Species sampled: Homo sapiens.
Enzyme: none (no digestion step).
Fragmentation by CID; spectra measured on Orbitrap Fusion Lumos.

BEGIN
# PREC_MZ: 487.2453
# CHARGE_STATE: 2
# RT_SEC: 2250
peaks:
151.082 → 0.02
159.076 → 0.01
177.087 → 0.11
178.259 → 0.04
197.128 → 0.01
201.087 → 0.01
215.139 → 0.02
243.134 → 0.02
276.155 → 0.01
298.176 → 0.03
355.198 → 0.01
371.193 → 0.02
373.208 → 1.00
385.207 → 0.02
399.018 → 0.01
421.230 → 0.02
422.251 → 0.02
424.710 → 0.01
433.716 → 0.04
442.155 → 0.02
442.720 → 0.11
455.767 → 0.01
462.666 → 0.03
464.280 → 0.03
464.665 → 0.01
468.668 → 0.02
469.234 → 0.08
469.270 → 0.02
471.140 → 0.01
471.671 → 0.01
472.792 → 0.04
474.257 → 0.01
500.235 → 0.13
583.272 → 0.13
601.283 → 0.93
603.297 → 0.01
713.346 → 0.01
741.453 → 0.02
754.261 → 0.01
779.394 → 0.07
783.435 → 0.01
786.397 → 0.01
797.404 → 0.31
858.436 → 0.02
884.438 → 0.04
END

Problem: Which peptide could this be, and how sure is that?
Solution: IEQETPVSA (99%)

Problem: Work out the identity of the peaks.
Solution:
y4 373.208
b5 601.283
b7 797.404
b5-H2O 583.272
b4 500.235
y2 177.087
b7-H2O 779.394
b8 884.438
internal TPV 298.176
a2 215.139
b3 371.193
internal TPVS 385.207
b2 243.134
y7-H2O 713.346
y4-H2O 355.198
y6 603.297
internal PV 197.128
y3 276.155
y5 474.257
y2-H2O 159.076